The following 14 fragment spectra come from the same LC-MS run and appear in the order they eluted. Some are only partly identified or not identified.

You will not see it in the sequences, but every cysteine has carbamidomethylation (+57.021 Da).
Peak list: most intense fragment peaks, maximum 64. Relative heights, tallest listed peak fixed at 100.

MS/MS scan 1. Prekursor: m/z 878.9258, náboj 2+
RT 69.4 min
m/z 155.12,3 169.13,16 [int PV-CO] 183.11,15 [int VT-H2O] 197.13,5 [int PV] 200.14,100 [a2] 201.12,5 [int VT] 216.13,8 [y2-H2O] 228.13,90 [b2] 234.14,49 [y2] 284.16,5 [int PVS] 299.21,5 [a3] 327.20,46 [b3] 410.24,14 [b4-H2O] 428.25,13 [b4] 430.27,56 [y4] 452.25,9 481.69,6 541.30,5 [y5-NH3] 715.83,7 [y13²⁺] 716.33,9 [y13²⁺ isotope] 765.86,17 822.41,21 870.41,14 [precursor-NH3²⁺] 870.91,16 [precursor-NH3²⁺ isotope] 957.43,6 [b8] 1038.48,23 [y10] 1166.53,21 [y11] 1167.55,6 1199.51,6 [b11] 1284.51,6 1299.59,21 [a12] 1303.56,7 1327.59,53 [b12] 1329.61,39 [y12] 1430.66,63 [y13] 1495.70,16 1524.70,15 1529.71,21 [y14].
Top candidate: NLVTYQTDANGQPVSK and a sodium ion in place of a proton (+21.982 Da), position not fixed by the fragments
P(correct): 90%

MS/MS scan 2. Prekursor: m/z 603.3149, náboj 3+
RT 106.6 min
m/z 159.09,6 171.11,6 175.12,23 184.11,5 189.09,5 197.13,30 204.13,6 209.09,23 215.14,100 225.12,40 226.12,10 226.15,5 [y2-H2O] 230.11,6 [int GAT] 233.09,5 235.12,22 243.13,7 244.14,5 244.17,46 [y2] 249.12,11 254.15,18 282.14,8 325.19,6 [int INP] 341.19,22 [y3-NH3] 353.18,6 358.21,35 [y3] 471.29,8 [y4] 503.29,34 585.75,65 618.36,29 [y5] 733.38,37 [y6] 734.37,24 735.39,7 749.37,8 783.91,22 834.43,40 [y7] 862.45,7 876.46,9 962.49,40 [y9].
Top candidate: FDIARELGATDFINPK via the M+1 peak
P(correct): 90%

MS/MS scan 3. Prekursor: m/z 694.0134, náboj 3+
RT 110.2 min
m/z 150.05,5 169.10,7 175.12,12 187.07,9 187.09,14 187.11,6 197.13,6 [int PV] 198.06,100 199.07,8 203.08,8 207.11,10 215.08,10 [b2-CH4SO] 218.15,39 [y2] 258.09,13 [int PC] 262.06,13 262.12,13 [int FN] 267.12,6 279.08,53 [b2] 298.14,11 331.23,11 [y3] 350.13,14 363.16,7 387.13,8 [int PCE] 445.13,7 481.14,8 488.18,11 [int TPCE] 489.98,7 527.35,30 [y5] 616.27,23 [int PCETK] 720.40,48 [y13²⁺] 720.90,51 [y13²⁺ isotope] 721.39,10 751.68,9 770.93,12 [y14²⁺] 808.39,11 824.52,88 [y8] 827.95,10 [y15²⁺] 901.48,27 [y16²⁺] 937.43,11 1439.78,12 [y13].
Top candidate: MM(ox)FNTPCETKPISPVLAK
P(correct): 75%
Not ruled out: M(ox)MFNTPCETKPISPVLAK - 10%

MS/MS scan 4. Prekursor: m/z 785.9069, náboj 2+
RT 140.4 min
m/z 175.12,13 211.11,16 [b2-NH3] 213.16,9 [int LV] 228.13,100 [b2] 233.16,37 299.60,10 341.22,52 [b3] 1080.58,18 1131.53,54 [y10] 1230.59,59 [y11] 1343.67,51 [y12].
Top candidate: VQLVGDDLFVTNTK and a sodium ion in place of a proton (+21.982 Da), position not fixed by the fragments
P(correct): 40%

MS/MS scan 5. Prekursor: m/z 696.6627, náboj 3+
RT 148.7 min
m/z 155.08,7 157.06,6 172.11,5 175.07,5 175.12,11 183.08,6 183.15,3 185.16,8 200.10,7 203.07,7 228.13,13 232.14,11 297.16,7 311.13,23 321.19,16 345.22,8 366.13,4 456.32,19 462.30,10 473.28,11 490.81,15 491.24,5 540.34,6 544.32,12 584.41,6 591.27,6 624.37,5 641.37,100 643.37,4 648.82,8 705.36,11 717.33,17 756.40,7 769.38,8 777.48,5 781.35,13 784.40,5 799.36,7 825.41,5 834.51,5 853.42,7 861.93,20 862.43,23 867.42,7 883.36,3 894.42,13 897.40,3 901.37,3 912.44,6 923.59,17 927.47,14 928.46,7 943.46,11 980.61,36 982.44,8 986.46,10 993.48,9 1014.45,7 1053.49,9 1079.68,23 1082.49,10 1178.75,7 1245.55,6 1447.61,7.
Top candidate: unknown

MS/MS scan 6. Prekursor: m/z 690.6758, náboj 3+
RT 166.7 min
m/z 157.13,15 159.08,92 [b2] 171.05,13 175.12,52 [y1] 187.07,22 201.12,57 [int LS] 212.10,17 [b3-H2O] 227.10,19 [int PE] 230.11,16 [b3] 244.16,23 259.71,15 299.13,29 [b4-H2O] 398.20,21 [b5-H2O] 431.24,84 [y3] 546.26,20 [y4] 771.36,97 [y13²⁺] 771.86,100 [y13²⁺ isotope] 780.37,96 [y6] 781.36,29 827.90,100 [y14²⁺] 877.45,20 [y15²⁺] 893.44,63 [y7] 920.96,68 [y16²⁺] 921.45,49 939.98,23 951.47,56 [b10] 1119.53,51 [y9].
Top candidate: TGASVLGTLEPELSFDQQR plus a sodium ion in place of a proton (+21.982 Da), site not determined
P(correct): 90%

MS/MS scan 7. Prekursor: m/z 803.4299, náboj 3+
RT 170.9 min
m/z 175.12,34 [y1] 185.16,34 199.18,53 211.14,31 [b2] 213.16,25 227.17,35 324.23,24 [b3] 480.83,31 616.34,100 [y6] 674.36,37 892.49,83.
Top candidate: LPLLGVCLGHQSIGQ(deam)AFGGEVVR
P(correct): 30%
Not ruled out: LPLLGVCLGHQ(deam)SIGQAFGGEVVR - 25%

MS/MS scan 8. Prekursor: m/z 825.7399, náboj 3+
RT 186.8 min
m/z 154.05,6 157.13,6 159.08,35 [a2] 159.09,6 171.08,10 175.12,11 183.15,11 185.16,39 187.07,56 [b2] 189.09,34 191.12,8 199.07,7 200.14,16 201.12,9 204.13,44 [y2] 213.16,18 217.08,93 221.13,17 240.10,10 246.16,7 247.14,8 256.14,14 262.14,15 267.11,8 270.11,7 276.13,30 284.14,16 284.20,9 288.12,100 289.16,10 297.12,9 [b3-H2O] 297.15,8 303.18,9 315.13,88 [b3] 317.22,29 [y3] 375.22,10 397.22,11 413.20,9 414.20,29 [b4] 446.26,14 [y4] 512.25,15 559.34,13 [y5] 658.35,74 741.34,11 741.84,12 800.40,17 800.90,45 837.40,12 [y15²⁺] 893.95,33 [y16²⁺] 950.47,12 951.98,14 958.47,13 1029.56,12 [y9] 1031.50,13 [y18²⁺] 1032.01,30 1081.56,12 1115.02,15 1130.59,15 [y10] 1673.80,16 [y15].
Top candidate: GEQVFQIASESFTNENLLELGK, carrying a sodium ion in place of a proton (+21.982 Da) at an undetermined site
P(correct): 90%

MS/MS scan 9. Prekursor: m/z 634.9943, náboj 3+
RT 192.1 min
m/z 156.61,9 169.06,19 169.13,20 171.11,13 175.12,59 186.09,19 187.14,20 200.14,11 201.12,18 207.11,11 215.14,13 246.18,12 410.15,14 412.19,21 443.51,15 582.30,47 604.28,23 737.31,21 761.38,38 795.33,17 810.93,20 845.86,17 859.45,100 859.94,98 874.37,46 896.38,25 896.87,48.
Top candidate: unidentified

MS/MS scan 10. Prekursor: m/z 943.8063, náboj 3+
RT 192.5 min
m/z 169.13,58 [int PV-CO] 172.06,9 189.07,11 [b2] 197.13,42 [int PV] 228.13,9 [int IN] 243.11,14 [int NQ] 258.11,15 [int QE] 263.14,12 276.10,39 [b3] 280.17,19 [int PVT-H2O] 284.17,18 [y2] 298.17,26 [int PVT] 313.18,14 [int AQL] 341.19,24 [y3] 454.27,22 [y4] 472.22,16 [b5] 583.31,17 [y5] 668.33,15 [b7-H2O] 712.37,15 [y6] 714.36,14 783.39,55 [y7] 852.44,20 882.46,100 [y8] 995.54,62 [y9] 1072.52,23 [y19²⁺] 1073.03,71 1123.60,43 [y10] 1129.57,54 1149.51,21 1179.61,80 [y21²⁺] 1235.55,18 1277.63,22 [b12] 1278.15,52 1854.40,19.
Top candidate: MGSPVTINQVLDQETAQLVAEELGHK with a sodium ion in place of a proton (+21.982 Da) (unlocalised)
P(correct): 90%

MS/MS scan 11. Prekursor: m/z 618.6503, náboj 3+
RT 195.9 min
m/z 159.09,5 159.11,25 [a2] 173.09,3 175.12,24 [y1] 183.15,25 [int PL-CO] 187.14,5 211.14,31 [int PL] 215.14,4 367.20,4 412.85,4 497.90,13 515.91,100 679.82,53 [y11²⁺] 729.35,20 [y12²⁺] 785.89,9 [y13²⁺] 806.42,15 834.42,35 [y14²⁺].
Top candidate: SVPLVPGIDFFNELER and a sodium ion in place of a proton (+21.982 Da), position not fixed by the fragments
P(correct): 40%

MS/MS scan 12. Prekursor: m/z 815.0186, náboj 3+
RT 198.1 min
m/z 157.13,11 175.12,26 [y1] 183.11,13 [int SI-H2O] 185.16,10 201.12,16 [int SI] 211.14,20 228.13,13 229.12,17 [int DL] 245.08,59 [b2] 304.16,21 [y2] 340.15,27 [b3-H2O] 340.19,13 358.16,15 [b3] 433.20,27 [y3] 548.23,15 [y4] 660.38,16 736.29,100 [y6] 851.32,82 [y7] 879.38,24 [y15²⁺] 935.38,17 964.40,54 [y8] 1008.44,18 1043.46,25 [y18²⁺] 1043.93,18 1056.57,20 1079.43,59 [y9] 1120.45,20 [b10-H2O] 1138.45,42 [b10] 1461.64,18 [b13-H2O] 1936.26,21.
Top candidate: EDLAEQSIDDLLDIDGMDEER with a sodium ion in place of a proton (+21.982 Da) (unlocalised)
P(correct): 90%

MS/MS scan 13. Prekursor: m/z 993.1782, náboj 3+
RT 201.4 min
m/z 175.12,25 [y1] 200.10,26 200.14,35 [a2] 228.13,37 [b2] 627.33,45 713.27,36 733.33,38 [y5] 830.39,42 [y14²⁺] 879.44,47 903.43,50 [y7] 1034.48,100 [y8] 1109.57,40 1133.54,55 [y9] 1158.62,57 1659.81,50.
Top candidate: NILSPANGEPIIVPSQDVVMGLYYMTR
P(correct): 90%

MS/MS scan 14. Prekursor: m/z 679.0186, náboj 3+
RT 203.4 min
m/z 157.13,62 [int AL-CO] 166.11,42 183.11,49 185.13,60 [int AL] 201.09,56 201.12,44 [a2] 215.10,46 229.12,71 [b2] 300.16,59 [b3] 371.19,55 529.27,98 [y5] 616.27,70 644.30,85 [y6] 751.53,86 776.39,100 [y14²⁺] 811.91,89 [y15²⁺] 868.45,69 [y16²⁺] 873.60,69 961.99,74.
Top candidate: IDALALAQELFALDEGAPR with a sodium ion in place of a proton (+21.982 Da) (unlocalised)
P(correct): 40%

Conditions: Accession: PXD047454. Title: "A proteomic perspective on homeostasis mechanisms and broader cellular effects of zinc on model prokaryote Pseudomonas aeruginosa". Sample from Pseudomonas aeruginosa PAO1. Proteins were subjected to digestion with trypsin. The instrument used was Q Exactive.